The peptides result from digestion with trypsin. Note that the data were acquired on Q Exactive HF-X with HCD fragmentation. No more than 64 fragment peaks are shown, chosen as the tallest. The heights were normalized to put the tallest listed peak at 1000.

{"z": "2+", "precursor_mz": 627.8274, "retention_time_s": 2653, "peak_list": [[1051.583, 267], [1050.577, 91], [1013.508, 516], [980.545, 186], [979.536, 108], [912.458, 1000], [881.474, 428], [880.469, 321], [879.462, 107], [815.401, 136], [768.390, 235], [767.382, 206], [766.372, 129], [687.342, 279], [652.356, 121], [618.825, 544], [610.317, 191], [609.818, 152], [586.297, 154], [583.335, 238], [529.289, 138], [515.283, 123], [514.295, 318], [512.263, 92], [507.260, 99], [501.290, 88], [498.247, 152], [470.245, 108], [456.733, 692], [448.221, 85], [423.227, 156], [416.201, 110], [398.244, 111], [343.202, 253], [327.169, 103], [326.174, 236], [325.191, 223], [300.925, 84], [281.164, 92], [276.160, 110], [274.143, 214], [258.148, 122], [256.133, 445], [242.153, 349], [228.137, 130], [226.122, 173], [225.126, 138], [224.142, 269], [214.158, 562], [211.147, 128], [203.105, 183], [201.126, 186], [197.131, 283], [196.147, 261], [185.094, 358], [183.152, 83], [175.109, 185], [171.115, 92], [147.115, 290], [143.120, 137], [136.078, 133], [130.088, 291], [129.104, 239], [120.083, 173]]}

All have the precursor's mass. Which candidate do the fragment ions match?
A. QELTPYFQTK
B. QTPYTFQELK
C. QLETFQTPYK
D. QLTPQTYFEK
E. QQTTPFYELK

Option D, QLTPQTYFEK. Totals of matched b and y ions: 1 for A, 2 for B, 4 for C, 12 for D and 1 for E.

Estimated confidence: 99%
Fragment annotation:
147.115 y1
276.160 y2
423.227 y3
586.297 y4
687.342 y5
815.401 y6
912.458 y7
456.733 y7^2+
1013.508 y8
507.260 y8^2+
242.153 b2
343.202 b3
129.104 y1-H2O
130.088 y1-NH3
258.148 y2-H2O
448.221 y7-NH3^2+
498.247 y8-H2O^2+
224.142 b2-H2O
225.126 b2-NH3
325.191 b3-H2O
326.174 b3-NH3
214.158 a2
618.825 precursor-H2O^2+
226.122 int PQ
327.169 int TPQ
120.083 imm F
136.078 imm Y